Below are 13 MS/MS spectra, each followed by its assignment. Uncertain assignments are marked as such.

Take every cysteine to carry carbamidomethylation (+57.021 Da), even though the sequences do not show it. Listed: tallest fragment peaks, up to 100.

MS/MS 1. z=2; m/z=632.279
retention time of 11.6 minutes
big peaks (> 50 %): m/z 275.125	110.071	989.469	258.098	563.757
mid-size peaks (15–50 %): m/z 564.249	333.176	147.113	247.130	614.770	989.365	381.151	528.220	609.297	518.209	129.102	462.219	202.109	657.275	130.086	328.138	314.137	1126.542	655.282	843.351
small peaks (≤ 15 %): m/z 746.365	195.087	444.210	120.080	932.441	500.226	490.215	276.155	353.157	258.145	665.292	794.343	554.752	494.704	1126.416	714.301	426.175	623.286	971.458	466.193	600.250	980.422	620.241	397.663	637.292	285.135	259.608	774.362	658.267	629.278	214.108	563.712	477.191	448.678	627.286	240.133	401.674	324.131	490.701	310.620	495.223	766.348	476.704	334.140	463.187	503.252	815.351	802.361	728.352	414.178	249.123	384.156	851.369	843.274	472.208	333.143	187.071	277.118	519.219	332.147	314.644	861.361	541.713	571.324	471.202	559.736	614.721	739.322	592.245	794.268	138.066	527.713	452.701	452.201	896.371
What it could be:
1) HHGGEHFEGEK [high, 99%]
Monoisotopic mass: 1262.5428 Da; Organism: Homo sapiens; Measured neutral mass: 1262.543 Da
Fragment assignments:
m/z 110.07: imm. H
m/z 120.08: imm. F
m/z 129.10: y1-H2O
m/z 130.09: y1-NH3
m/z 147.11: y1
m/z 187.07: internal GE
m/z 195.09: internal HG
m/z 247.13: a2
m/z 249.12: internal FE-CO
m/z 258.15: y2-H2O
m/z 259.61: b5++
m/z 275.13: b2
m/z 276.16: y2
m/z 277.12: internal FE
m/z 285.14: internal HF
m/z 314.14: b3-H2O
m/z 324.13: internal GEH
m/z 328.14: b6++
m/z 332.15: b3
m/z 333.18: y3
m/z 334.14: internal FEG
m/z 381.15: internal HGGE
m/z 401.67: b7++
m/z 414.18: internal EHF
m/z 444.21: y4-H2O
m/z 462.22: y4
m/z 466.19: b8++
m/z 471.20: internal GEHF
m/z 490.22: a5
m/z 494.70: b9++
m/z 495.22: y9++
m/z 518.21: b5

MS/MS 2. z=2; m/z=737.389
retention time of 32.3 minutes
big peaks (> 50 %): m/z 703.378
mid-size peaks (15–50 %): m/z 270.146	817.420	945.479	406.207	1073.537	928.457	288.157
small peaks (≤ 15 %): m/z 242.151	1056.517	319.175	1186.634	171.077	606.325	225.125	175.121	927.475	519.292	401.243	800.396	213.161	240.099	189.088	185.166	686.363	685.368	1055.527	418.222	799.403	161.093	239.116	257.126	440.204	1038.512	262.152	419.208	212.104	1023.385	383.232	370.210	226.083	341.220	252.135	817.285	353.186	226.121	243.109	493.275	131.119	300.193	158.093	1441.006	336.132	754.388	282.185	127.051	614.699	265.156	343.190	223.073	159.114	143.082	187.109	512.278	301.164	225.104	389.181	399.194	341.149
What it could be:
1) TSVLQQNPSLSGSR [high, 99%]
Monoisotopic mass: 1472.7583 Da; Organism: Homo sapiens; Measured neutral mass: 1472.763 Da
Fragment assignments:
m/z 158.09: y1-NH3
m/z 159.11: internal SV-CO
m/z 161.09: a2
m/z 171.08: b2-H2O
m/z 175.12: y1
m/z 185.17: internal VL-CO
m/z 187.11: internal SV
m/z 189.09: b2
m/z 212.10: internal NP
m/z 213.16: internal VL
m/z 242.15: internal LQ
m/z 243.11: internal QN
m/z 257.13: internal QQ
m/z 262.15: y2
m/z 270.15: b3-H2O
m/z 282.19: internal SVL-H2O
m/z 288.16: b3
m/z 300.19: internal SVL
m/z 301.16: y3-H2O
m/z 319.18: y3
m/z 341.22: internal VLQ
m/z 343.19: y7-H2O++
m/z 370.21: internal LQQ
m/z 383.23: b4-H2O
m/z 389.18: y4-NH3
m/z 401.24: b4
m/z 406.21: y4
m/z 512.28: b5-NH3
m/z 519.29: y5
m/z 606.33: y6
m/z 685.37: y7-H2O
m/z 703.38: y7
m/z 799.40: y8-H2O
m/z 800.40: y8-NH3
m/z 817.42: y8
m/z 927.48: y9-H2O
m/z 928.46: y9-NH3
m/z 945.48: y9
m/z 1055.53: y10-H2O
m/z 1056.52: y10-NH3
m/z 1073.54: y10
m/z 1186.63: y11

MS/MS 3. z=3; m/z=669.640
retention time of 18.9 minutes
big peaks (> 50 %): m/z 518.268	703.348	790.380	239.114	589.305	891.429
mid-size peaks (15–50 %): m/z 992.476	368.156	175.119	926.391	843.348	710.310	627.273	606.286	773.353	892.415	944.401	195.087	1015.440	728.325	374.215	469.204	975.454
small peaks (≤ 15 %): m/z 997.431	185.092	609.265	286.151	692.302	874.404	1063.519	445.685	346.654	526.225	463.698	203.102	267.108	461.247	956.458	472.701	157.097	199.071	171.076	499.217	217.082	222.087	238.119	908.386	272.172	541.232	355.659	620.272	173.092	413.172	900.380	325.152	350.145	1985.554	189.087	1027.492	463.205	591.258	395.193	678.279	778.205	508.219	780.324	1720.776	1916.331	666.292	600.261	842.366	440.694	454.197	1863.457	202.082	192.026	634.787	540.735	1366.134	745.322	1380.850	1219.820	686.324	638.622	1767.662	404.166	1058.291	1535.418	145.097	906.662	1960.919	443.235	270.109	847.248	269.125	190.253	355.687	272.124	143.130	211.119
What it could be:
1) THETGTTN[+0.9840]TATTSNAGSAQR [high, 99%]
Monoisotopic mass: 2005.8937 Da; Organism: Homo sapiens; Measured neutral mass: 2005.898 Da
Fragment assignments:
m/z 145.10: internal TA-CO
m/z 171.08: internal TS-H2O
m/z 173.09: internal TA
m/z 175.12: y1
m/z 185.09: internal TT-H2O
m/z 189.09: internal TS
m/z 199.07: internal TN[+0.9840]-H2O
m/z 202.08: internal SN
m/z 203.10: internal TT
m/z 211.12: a2
m/z 217.08: internal TN[+0.9840]
m/z 239.11: b2
m/z 267.11: internal HE
m/z 286.15: y2-NH3
m/z 350.15: b3-H2O
m/z 355.66: b7-H2O++
m/z 368.16: b3
m/z 374.22: y3
m/z 413.17: b8-H2O++
m/z 443.24: y4-H2O
m/z 461.25: y4
m/z 463.70: b9-H2O++
m/z 469.20: b4
m/z 472.70: b9++
m/z 499.22: b10-H2O++
m/z 508.22: b10++
m/z 518.27: y5
m/z 526.23: b5
m/z 589.31: y6
m/z 600.26: b12-H2O++
m/z 609.27: b12++
m/z 627.27: b6
m/z 686.32: y7-NH3
m/z 703.35: y7
m/z 710.31: b7-H2O
m/z 728.33: b7
m/z 745.32: b15++
m/z 773.35: y8-NH3
m/z 790.38: y8
m/z 843.35: b8
m/z 874.40: y9-NH3
m/z 891.43: y9
m/z 908.39: b19-NH3++
m/z 926.39: b9-H2O
m/z 944.40: b9
m/z 975.45: y10-NH3
m/z 992.48: y10
m/z 997.43: b10-H2O
m/z 1015.44: b10
m/z 1063.52: y11

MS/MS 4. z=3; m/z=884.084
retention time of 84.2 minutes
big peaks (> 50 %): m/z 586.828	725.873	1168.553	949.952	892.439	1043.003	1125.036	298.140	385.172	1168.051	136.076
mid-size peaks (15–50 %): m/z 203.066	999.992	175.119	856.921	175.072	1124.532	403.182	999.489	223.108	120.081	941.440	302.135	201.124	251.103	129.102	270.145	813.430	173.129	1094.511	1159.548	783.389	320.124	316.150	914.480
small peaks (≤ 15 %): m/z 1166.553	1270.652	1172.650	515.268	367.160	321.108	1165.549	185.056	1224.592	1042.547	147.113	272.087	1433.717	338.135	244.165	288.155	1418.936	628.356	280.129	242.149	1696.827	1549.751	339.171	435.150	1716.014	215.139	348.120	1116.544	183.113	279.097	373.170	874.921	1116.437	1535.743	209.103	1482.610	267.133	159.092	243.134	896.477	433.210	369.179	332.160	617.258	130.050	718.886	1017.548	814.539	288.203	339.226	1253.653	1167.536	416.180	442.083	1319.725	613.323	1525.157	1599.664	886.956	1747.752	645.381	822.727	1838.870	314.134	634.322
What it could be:
1) DSLSYSVDAFDYDLQTGQISNRR [high, 99%]
Monoisotopic mass: 2649.2307 Da; Organism: Homo sapiens; Measured neutral mass: 2649.230 Da
Fragment assignments:
m/z 120.08: imm. F
m/z 136.08: imm. Y
m/z 173.13: internal SL-CO
m/z 175.07: a2
m/z 175.12: y1
m/z 183.11: internal SL-H2O
m/z 185.06: b2-H2O
m/z 201.12: internal SL
m/z 203.07: b2
m/z 223.11: internal SY-CO
m/z 242.15: internal LQ
m/z 251.10: internal SY
m/z 279.10: internal DY
m/z 288.16: a3
m/z 298.14: b3-H2O
m/z 302.14: internal SVD
m/z 316.15: b3
m/z 320.12: internal SYS-H2O
m/z 338.14: internal SYS
m/z 373.17: internal SVDA
m/z 385.17: b4-H2O
m/z 403.18: b4
m/z 433.21: internal VDAF
m/z 515.27: y4-NH3
m/z 586.83: y10++
m/z 628.36: y5-NH3
m/z 645.38: y5
m/z 725.87: y12++
m/z 783.39: y13++
m/z 813.43: y7-NH3
m/z 856.92: y14++
m/z 892.44: y15++
m/z 914.48: y8-NH3
m/z 941.44: y16-NH3++
m/z 949.95: y16++
m/z 999.49: y17++
m/z 999.99: y17++ isotope
m/z 1042.55: y9-NH3
m/z 1043.00: y18++
m/z 1124.53: y19++
m/z 1159.55: y20-NH3++
m/z 1168.05: y20++
m/z 1168.55: y20++ isotope
m/z 1172.65: y10
m/z 1224.59: y21++
m/z 1270.65: y11-NH3
m/z 1433.72: y12-NH3

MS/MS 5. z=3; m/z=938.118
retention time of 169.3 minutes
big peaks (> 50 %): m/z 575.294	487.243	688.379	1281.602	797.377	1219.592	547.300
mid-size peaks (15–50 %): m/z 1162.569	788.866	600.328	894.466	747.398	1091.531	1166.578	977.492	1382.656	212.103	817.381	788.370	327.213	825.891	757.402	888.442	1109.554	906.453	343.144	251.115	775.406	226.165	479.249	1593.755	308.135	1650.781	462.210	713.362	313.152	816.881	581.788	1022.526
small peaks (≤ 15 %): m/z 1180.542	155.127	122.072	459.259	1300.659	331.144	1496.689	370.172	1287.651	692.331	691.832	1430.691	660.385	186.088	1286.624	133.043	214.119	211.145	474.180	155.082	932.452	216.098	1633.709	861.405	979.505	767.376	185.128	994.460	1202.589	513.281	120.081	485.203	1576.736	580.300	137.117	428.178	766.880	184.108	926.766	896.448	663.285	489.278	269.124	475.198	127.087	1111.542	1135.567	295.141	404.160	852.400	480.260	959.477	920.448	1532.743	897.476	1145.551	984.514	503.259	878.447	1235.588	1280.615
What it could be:
1) GLLAGAGALCMTLAESSCPDYERGRR as its M+1 isotope [very low, 30%]
2) [+43.0058]-FTGAGILAMANAGPDTNGSQFFVTLAPT [very low, 25%]
Measured neutral mass: 2811.332 Da (M+1 peak)
Fragment assignments (best match):
m/z 133.04: imm. C(cam)
m/z 1300.66: b14

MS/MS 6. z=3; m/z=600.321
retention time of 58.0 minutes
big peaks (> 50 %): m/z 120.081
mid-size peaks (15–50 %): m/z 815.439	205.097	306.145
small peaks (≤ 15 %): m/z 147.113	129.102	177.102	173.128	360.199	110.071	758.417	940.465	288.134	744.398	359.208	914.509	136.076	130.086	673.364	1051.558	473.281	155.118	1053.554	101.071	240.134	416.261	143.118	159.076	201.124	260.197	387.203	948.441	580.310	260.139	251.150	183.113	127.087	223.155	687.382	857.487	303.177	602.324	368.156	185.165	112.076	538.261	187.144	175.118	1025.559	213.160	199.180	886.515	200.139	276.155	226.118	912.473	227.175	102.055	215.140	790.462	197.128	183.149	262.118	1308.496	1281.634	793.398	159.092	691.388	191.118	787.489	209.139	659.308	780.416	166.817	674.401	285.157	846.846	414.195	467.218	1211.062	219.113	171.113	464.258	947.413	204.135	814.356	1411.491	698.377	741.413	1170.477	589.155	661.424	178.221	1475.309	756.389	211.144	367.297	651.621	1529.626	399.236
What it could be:
1) FGTVLTEHVAAAELGARG [high, 99%]
Monoisotopic mass: 1797.9373 Da; Organism: Homo sapiens; Measured neutral mass: 1797.941 Da
Fragment assignments:
m/z 102.06: imm. E
m/z 110.07: imm. H
m/z 120.08: imm. F
m/z 143.12: internal VA-CO
m/z 159.08: internal GT
m/z 171.11: internal VA
m/z 173.13: internal TV-CO
m/z 177.10: a2
m/z 183.11: internal TV-H2O
m/z 185.17: internal VL-CO
m/z 187.14: internal LT-CO
m/z 197.13: internal LT-H2O
m/z 201.12: internal TV
m/z 205.10: b2
m/z 213.16: internal VL
m/z 215.14: internal LT
m/z 288.13: b3-H2O
m/z 303.18: y3
m/z 306.15: b3
m/z 360.20: y4
m/z 368.16: internal TEH
m/z 387.20: b4-H2O
m/z 473.28: y5
m/z 602.32: y6
m/z 673.36: y7
m/z 744.40: y8
m/z 815.44: y9
m/z 914.51: y10
m/z 1051.56: y11

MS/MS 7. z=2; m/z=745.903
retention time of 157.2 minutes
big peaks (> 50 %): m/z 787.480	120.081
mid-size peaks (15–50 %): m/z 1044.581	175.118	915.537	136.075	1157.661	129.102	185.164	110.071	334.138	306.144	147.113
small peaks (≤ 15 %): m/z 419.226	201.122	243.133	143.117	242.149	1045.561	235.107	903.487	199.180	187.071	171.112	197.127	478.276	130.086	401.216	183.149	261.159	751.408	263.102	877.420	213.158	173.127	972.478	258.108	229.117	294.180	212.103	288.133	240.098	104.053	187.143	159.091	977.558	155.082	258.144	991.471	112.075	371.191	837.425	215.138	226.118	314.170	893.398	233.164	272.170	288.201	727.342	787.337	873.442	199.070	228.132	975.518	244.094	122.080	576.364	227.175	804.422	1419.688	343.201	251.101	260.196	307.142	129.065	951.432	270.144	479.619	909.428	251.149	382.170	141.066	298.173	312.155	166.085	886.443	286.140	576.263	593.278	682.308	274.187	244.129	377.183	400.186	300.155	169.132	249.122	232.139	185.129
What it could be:
1) ADFLEQPVLGFVR [fairly high, 90%]
2) [+42.0106]-QYLEQEEKLIR [very low, 5%]
Monoisotopic mass: 1489.7929 Da; Measured neutral mass: 1489.791 Da
Fragment assignments (best match):
m/z 120.08: imm. F
m/z 143.12: internal LG-CO
m/z 169.13: internal PV-CO
m/z 171.11: internal LG
m/z 175.12: y1
m/z 185.16: internal VL-CO
m/z 187.07: b2
m/z 197.13: internal PV
m/z 213.16: internal VL
m/z 215.14: internal LE-CO
m/z 226.12: internal QP
m/z 233.16: internal FL-CO
m/z 235.11: internal DF-CO
m/z 240.10: internal EQ-H2O
m/z 243.13: internal LE
m/z 258.11: internal EQ
m/z 261.16: internal FL
m/z 263.10: internal DF
m/z 274.19: y2
m/z 306.14: a3
m/z 334.14: b3
m/z 371.19: internal LEQ
m/z 478.28: y4
m/z 576.26: b5
m/z 787.48: y7
m/z 915.54: y8
m/z 1044.58: y9
m/z 1157.66: y10

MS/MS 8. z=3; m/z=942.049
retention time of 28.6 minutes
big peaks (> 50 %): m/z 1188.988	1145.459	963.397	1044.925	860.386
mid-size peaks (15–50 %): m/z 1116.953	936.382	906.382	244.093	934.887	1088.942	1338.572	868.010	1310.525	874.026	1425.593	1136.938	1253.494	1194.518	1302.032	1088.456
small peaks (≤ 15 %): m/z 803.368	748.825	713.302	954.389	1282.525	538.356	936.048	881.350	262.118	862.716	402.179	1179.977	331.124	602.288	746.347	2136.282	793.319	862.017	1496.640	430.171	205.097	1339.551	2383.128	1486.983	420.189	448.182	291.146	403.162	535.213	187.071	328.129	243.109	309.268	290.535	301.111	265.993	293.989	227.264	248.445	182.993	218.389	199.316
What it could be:
1) GFGGESGGSYGGGEEASGSGGGYGGGSGKSSHS [high, 99%]
Monoisotopic mass: 2823.1241 Da; Organism: Homo sapiens; Measured neutral mass: 2823.125 Da
Fragment assignments:
m/z 187.07: internal GE
m/z 205.10: b2
m/z 243.11: y2
m/z 244.09: internal GGE
m/z 262.12: b3
m/z 331.12: internal GGES
m/z 402.18: y9++
m/z 420.19: a5
m/z 430.17: b5-H2O
m/z 448.18: b5
m/z 535.21: b6
m/z 602.29: y6
m/z 713.30: y17++
m/z 746.35: y8
m/z 748.83: y18++
m/z 803.37: y9
m/z 860.39: y10
m/z 881.35: b10-H2O
m/z 906.38: y21++
m/z 934.89: y22++
m/z 936.05: precursor-H2O+++
m/z 936.38: precursor-NH3+++
m/z 954.39: y23-H2O++
m/z 963.40: y23++
m/z 1044.93: y24++
m/z 1088.46: y25++
m/z 1116.95: y26++
m/z 1136.94: y27-NH3++
m/z 1145.46: y27++
m/z 1179.98: y28-H2O++
m/z 1188.99: y28++
m/z 1194.52: y14
m/z 1253.49: y29++
m/z 1282.53: b31-H2O++
m/z 1302.03: y31-NH3++
m/z 1310.53: y31++
m/z 1338.57: y16
m/z 1425.59: y17
m/z 1496.64: y18

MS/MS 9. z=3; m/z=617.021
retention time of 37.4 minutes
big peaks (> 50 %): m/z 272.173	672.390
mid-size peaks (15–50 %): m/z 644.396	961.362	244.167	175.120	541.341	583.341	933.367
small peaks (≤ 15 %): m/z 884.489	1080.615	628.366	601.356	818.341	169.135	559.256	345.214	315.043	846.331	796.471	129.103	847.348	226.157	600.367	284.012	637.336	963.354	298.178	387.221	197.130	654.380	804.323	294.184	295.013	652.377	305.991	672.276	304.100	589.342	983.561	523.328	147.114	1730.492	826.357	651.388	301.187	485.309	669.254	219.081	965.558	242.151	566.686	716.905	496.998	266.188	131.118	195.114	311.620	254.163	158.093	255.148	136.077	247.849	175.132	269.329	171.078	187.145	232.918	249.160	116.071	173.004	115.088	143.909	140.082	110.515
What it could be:
1) RMVITAPPVTNQPVTPK [high, 99%]
Monoisotopic mass: 1848.0291 Da; Organism: Homo sapiens; Measured neutral mass: 1848.041 Da
Fragment assignments:
m/z 129.10: y1-H2O
m/z 147.11: y1
m/z 226.16: y2-H2O
m/z 244.17: y2
m/z 294.18: internal PPV
m/z 298.18: internal PVT
m/z 345.21: y3
m/z 387.22: b3
m/z 523.33: y5-H2O
m/z 541.34: y5
m/z 583.34: b5-H2O
m/z 589.34: y11++
m/z 601.36: b5
m/z 637.34: internal PPVTNQ
m/z 644.40: a6
m/z 651.39: y6-H2O
m/z 652.38: y6-NH3
m/z 654.38: b6-H2O
m/z 672.39: b6
m/z 884.49: y8
m/z 965.56: b9
m/z 983.56: y9
m/z 1080.62: y10

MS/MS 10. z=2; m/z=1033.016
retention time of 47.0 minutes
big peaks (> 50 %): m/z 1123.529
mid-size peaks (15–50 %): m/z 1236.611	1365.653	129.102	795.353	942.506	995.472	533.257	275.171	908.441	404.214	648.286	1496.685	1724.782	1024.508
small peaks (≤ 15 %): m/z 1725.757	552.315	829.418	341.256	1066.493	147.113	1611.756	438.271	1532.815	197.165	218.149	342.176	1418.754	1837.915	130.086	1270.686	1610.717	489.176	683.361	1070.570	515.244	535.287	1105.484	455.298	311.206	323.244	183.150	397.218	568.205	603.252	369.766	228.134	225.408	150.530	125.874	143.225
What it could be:
1) KVLNNMEIGASLFDEEGAK [high, 99%]
Monoisotopic mass: 2064.0198 Da; Organism: Homo sapiens; Measured neutral mass: 2064.017 Da
Fragment assignments:
m/z 129.10: y1-H2O
m/z 130.09: y1-NH3
m/z 147.11: y1
m/z 218.15: y2
m/z 228.13: internal LN
m/z 275.17: y3
m/z 323.24: b3-H2O
m/z 341.26: b3
m/z 342.18: internal LNN
m/z 404.21: y4
m/z 438.27: b4-NH3
m/z 455.30: b4
m/z 489.18: internal NNME
m/z 515.24: y5-H2O
m/z 533.26: y5
m/z 552.32: b5-NH3
m/z 648.29: y6
m/z 683.36: b6-NH3
m/z 795.35: y7
m/z 829.42: b7
m/z 908.44: y8
m/z 942.51: b8
m/z 995.47: y9
m/z 1024.51: precursor-NH3++
m/z 1066.49: y10
m/z 1070.57: b10
m/z 1123.53: y11
m/z 1236.61: y12
m/z 1270.69: b12
m/z 1365.65: y13
m/z 1496.69: y14
m/z 1610.72: y15
m/z 1724.78: y16

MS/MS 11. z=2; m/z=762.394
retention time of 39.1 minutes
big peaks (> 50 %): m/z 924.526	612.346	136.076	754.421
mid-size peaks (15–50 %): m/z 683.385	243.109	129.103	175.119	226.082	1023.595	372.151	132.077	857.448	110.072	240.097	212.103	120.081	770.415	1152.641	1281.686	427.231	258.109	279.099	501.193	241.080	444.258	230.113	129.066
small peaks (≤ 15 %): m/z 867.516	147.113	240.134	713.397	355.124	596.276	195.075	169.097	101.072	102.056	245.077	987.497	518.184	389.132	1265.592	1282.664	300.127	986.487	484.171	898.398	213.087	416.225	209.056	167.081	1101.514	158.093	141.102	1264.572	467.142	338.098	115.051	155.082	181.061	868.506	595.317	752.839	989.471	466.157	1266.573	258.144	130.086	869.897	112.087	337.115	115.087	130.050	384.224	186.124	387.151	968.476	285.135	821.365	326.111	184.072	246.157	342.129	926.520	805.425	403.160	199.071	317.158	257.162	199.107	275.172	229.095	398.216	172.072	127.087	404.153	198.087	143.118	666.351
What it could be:
1) NQEEVGLAAPAPTAR [high, 99%]
Monoisotopic mass: 1522.7740 Da; Organism: Homo sapiens; Measured neutral mass: 1522.773 Da
Fragment assignments:
m/z 101.07: imm. Q
m/z 102.06: imm. E
m/z 112.09: imm. R-NH3
m/z 141.10: internal AP-CO
m/z 158.09: y1-NH3
m/z 169.10: internal AP
m/z 175.12: y1
m/z 199.11: internal PT
m/z 226.08: b2-NH3
m/z 230.11: internal QE-CO
m/z 240.10: internal QE-H2O
m/z 240.13: internal AAP
m/z 243.11: b2
m/z 246.16: y2
m/z 258.11: internal QE
m/z 355.12: b3-NH3
m/z 372.15: b3
m/z 387.15: internal QEE
m/z 427.23: y4-NH3
m/z 444.26: y4
m/z 484.17: b4-NH3
m/z 501.19: b4
m/z 595.32: y6-NH3
m/z 612.35: y6
m/z 666.35: y7-NH3
m/z 683.39: y7
m/z 754.42: y8
m/z 924.53: y10
m/z 1023.60: y11
m/z 1152.64: y12
m/z 1281.69: y13

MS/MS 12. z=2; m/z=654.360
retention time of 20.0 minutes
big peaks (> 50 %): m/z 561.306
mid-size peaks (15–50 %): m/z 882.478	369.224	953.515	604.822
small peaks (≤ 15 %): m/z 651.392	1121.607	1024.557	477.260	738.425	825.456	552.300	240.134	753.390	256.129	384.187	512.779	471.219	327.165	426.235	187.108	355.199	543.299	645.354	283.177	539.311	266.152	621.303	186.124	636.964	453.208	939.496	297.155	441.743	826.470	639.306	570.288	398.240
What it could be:
1) VSPAAGSSPGKPPR [high, 99%]
Monoisotopic mass: 1306.6993 Da; Organism: Homo sapiens; Measured neutral mass: 1306.705 Da
Fragment assignments:
m/z 186.12: internal GK
m/z 187.11: b2
m/z 240.13: internal PAA
m/z 256.13: internal SPA
m/z 266.15: b3-H2O
m/z 283.18: internal PGK
m/z 297.16: internal PAAG
m/z 327.17: internal SPAA
m/z 355.20: b4
m/z 369.22: y3
m/z 384.19: internal PAAGS
m/z 398.24: a5
m/z 426.24: b5
m/z 441.74: y9++
m/z 471.22: internal PAAGSS
m/z 477.26: y10++
m/z 512.78: y11++
m/z 552.30: y12-H2O++
m/z 561.31: y12++
m/z 570.29: b7
m/z 604.82: y13++
m/z 639.31: b8-H2O
m/z 645.35: precursor-H2O++
m/z 651.39: y6
m/z 738.43: y7
m/z 825.46: y8
m/z 882.48: y9
m/z 939.50: b11
m/z 953.52: y10
m/z 1024.56: y11
m/z 1121.61: y12

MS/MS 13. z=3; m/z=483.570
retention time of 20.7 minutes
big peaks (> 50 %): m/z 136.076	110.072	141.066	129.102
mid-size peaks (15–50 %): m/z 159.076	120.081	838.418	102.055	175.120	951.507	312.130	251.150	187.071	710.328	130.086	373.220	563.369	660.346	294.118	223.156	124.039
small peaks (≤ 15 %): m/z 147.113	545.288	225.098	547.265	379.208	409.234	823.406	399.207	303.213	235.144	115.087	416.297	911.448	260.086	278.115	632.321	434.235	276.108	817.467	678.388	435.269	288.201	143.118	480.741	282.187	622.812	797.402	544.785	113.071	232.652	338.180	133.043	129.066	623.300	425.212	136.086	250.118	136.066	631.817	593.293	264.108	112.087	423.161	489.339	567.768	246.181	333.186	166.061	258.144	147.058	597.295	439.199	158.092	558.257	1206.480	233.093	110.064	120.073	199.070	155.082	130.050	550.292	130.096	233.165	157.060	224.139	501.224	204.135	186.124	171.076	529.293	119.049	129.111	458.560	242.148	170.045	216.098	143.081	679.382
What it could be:
1) GESSHICDFIRK [high, 99%]
Monoisotopic mass: 1447.6878 Da; Organism: Homo sapiens; Measured neutral mass: 1447.688 Da
Fragment assignments:
m/z 102.06: imm. E
m/z 110.07: imm. H
m/z 112.09: imm. R-NH3
m/z 120.08: imm. F
m/z 129.10: y1-H2O
m/z 130.09: y1-NH3
m/z 133.04: imm. C(cam)
m/z 147.11: y1
m/z 159.08: a2
m/z 187.07: b2
m/z 282.19: y4++
m/z 294.12: internal SSH-H2O
m/z 303.21: y2
m/z 312.13: internal SSH
m/z 338.18: internal SHI
m/z 416.30: y3
m/z 425.21: internal SSHI
m/z 544.79: y8++
m/z 563.37: y4
m/z 622.81: y10-H2O++
m/z 623.30: y10-NH3++
m/z 631.82: y10++
m/z 678.39: y5
m/z 838.42: y6
m/z 951.51: y7

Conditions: The biological material was derived from Homo sapiens. Fragmentation was carried out by HCD.